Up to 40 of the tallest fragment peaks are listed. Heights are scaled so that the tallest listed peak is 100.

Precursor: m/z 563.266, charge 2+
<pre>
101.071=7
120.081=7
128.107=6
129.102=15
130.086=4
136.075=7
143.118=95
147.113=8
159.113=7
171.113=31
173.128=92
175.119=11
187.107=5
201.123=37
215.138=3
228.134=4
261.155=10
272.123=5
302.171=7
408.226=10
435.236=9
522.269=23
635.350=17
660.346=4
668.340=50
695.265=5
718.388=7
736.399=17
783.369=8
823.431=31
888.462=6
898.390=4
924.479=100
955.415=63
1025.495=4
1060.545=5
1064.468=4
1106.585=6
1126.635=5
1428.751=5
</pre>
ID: AVGDDPYFNK - high
Formula: C51H72N12O17 | Calculated monoisotopic mass: 1124.5138 Da | Cleavages seen: 7 of 9 | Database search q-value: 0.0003 | Measured neutral mass: 1124.517 Da | Stretches of unproven order: A1-V2, P6-Y7
Identified fragments: immonium F (120.081); y1-H2O (129.102); y1-NH3 (130.086); immonium Y (136.075); a2 (143.118); y1 (147.113); b2 (171.113); b3 (228.134); y2 (261.155); internal VGD (272.123); y3 (408.226); y5 (668.340); y6 (783.369); y7 (898.390); y8 (955.415)

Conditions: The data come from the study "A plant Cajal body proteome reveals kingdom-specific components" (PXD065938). The sample was prepared from Nicotiana benthamiana. The sample: material: leaf nuclear fractions and isolated Cajal bodies; extract: fluorescence-activated sorted nuclei and particles, crosslink reversed; method: label-free, Orbitrap Exploris 480, top20 HCD; pooled peak list. Enzymatic digestion was performed using trypsin. Fragment m/z values are singly charged equivalents where a charge could be assigned, and as recorded otherwise.